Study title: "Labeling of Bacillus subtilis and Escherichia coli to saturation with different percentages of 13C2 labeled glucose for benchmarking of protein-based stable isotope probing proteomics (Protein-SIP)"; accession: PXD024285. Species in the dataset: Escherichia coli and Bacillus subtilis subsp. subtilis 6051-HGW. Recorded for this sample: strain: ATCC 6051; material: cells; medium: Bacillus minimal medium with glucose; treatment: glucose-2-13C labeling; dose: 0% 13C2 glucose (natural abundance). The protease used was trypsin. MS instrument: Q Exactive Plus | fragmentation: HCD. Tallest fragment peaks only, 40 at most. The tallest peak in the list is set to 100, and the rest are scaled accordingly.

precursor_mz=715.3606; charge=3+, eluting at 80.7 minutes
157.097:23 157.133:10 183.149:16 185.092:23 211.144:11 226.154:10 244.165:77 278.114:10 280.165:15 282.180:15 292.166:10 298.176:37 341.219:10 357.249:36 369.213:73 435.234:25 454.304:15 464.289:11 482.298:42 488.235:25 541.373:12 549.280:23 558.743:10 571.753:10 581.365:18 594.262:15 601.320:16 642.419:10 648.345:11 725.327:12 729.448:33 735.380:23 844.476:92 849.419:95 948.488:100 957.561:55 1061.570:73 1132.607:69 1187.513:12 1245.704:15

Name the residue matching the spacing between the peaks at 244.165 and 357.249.
The two peaks differ by 113.084; this matches leucine or isoleucine (L/I), residue mass 113.084.

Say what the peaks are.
{"y2-H2O": 226.15, "y2": 244.17, "b2": 292.17, "y3": 357.25, "y5": 541.37, "b9++": 558.74, "b10++": 594.26, "y6": 642.42, "b6": 725.33, "y7": 729.45, "y8": 844.48, "y9": 957.56, "b10": 1187.51}

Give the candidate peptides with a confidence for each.
YKDGNFYNNALDSTAILPK
Probability correct: 99%
Probable second peptide in the scan: SPIALVNSVNPYR (2+, m/z 715.39): b2 185.09, b3 298.18, b4 369.21, y3 435.23, b5 482.30, y4 549.28, b6 581.37, y5 648.35, y6 735.38, y7 849.42, y8 948.49, y9 1061.57, y10 1132.61, y11 1245.70